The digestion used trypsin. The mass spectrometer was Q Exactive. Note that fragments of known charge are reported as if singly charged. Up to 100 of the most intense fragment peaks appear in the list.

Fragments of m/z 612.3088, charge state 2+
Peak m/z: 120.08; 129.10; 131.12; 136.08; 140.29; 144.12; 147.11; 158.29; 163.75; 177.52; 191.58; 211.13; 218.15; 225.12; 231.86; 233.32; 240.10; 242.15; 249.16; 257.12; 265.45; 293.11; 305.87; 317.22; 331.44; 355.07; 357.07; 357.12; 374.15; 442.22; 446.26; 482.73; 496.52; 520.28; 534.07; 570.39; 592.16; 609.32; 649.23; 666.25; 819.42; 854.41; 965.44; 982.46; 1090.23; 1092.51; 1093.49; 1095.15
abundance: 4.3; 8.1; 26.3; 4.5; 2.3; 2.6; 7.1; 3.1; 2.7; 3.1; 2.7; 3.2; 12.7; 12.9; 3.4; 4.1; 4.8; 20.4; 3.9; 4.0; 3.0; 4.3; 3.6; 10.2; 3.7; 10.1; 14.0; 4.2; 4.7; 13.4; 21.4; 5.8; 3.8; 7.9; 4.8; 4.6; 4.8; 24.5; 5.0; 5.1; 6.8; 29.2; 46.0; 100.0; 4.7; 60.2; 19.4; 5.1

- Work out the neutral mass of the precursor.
  1222.603 Da, found by subtracting 1.00728 from the m/z and multiplying the difference by 2.

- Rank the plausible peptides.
  IQQNMYEVAK
Confidence: secure, 99%

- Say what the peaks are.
  y1 +K	147.11
y2 +A	218.15
y3 +V	317.22
y4 +E	446.26
y5 +Y	609.32
y7 +NM	854.41
y8 +Q	982.46
b2 +IQ	242.15
y1-H2O	129.10
y8-NH3	965.44
y8-H2O++	482.73
y9-H2O	1092.51
y9-NH3	1093.49
b2-NH3	225.12
int. QQ	257.12
int. YE	293.11
int. QNM	374.15
immonium Y	136.08

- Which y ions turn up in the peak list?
  y1, y2, y3, y4, y5, y7 and y8.

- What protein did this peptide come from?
  Proline--tRNA ligase, cytoplasmic (At3g62120, Q9M1R2), residues 435 to 444 (shared; other genes: 3).

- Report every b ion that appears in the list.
  b2.

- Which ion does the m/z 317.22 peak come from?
  You are looking at y3 at m/z 317.22, which corresponds to the last 3 residues (VAK), charge 1+.